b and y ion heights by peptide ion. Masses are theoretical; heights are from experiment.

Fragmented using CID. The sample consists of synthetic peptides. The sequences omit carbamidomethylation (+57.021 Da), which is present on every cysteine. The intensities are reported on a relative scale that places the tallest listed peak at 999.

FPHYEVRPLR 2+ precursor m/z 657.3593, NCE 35
<pre>
pic 535.299 intensité 999 <y(8)++>
pic 640.425 intensité 447 <y(5)>
pic 583.825 intensité 188 <y(9)++>
pic 932.531 intensité 102 <y(7)>
pic 385.238 intensité 98 <y(6)++>
pic 385.256 intensité 98 <y(3)>
pic 1139.600 intensité 84 <b(9)>
pic 929.463 intensité 69 <b(7)>
pic 674.293 intensité 57 <b(5)>
pic 570.303 intensité 42 <b(9)++>
pic 769.468 intensité 37 <y(6)>
pic 1069.590 intensité 34 <y(8)>
pic 382.187 intensité 32 <b(3)>
pic 466.769 intensité 30 <y(7)++>
pic 541.357 intensité 27 <y(4)>
pic 545.251 intensité 17 <b(4)>
pic 773.362 intensité 15 <b(6)>
pic 465.235 intensité 13 <b(7)++>
pic 288.203 intensité 11 <y(2)>
pic 1166.643 intensité 11 <y(9)>
pic 245.128 intensité 11 <b(2)>
pic 320.716 intensité 8 <y(5)++>
pic 513.761 intensité 7 <b(8)++>
pic 387.184 intensité 4 <b(6)++>
pic 1026.516 intensité 3 <b(8)>
</pre>

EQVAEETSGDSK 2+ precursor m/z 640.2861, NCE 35
<pre>
pic 723.316 intensité 999 <y(7)>
pic 852.358 intensité 931 <y(8)>
pic 923.395 intensité 877 <y(9)>
pic 594.273 intensité 558 <y(6)>
pic 1022.464 intensité 433 <y(10)>
pic 493.225 intensité 363 <y(5)>
pic 511.735 intensité 325 <y(10)++>
pic 406.193 intensité 201 <y(4)>
pic 462.201 intensité 146 <y(9)++>
pic 234.145 intensité 115 <y(2)>
pic 258.108 intensité 112 <b(2)>
pic 357.177 intensité 86 <b(3)>
pic 1133.459 intensité 74 <b(11)>
pic 557.257 intensité 69 <b(5)>
pic 349.172 intensité 67 <y(3)>
pic 428.214 intensité 57 <b(4)>
pic 686.299 intensité 56 <b(6)>
pic 1046.427 intensité 52 <b(10)>
pic 787.347 intensité 39 <b(7)>
pic 1150.522 intensité 26 <y(11)>
pic 426.683 intensité 25 <y(8)++>
pic 362.161 intensité 18 <y(7)++>
pic 874.379 intensité 16 <b(8)>
pic 931.400 intensité 9 <b(9)>
</pre>

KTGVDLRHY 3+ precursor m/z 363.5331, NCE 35
<pre>
pic 294.666 intensité 999 <y(4)++>
pic 501.267 intensité 225 <b(5)>
pic 480.749 intensité 137 <y(8)++>
pic 454.259 intensité 42 <b(8)++>
pic 182.081 intensité 24 <y(1)>
pic 430.225 intensité 18 <y(7)++>
pic 352.180 intensité 17 <y(5)++>
pic 319.140 intensité 3 <y(2)>
pic 385.730 intensité 3 <b(7)++>
pic 386.240 intensité 3 <b(4)>
pic 475.241 intensité 3 <y(3)>
pic 703.352 intensité 3 <y(5)>
pic 588.325 intensité 3 <y(4)>
pic 401.714 intensité 2 <y(6)++>
pic 238.124 intensité 1 <y(3)++>
pic 230.150 intensité 1 <b(2)>
pic 770.452 intensité 1 <b(7)>
pic 802.421 intensité 1 <y(6)>
pic 287.171 intensité 1 <b(3)>
pic 251.137 intensité 1 <b(5)++>
pic 307.679 intensité 1 <b(6)++>
pic 859.442 intensité 1 <y(7)>
</pre>

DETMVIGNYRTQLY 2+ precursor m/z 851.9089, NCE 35
<pre>
pic 761.372 intensité 999 <b(13)++>
pic 689.317 intensité 514 <b(6)>
pic 704.830 intensité 326 <b(12)++>
pic 680.373 intensité 276 <y(5)>
pic 576.233 intensité 225 <b(5)>
pic 843.436 intensité 209 <y(6)>
pic 794.395 intensité 155 <y(13)++>
pic 729.874 intensité 136 <y(12)++>
pic 746.339 intensité 108 <b(7)>
pic 524.271 intensité 92 <y(4)>
pic 640.801 intensité 78 <b(11)++>
pic 295.165 intensité 74 <y(2)>
pic 477.165 intensité 73 <b(4)>
pic 346.124 intensité 62 <b(3)>
pic 590.277 intensité 54 <b(10)++>
pic 679.350 intensité 46 <y(11)++>
pic 860.382 intensité 23 <b(8)>
pic 423.224 intensité 22 <y(3)>
pic 564.296 intensité 15 <y(9)++>
pic 479.243 intensité 9 <y(7)++>
pic 245.077 intensité 8 <b(2)>
</pre>

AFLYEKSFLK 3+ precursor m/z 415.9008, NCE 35
<pre>
pic 514.295 intensité 999 <y(8)++>
pic 587.829 intensité 164 <y(9)++>
pic 457.753 intensité 102 <y(7)++>
pic 219.113 intensité 84 <b(2)>
pic 332.197 intensité 14 <b(3)>
pic 376.221 intensité 8 <y(6)++>
pic 376.703 intensité 8 <b(6)++>
pic 494.297 intensité 6 <y(4)>
pic 407.265 intensité 5 <y(3)>
pic 311.700 intensité 4 <y(5)++>
pic 751.435 intensité 3 <y(6)>
pic 495.260 intensité 3 <b(4)>
pic 622.392 intensité 3 <y(5)>
pic 550.295 intensité 2 <b(9)++>
pic 624.303 intensité 1 <b(5)>
pic 752.398 intensité 1 <b(6)>
pic 493.753 intensité 1 <b(8)++>
pic 260.197 intensité 1 <y(2)>
pic 147.113 intensité 1 <y(1)>
pic 914.498 intensité 1 <y(7)>
pic 204.136 intensité 1 <y(3)++>
pic 986.498 intensité 1 <b(8)>
pic 247.652 intensité 1 <y(4)++>
pic 839.430 intensité 1 <b(7)>
</pre>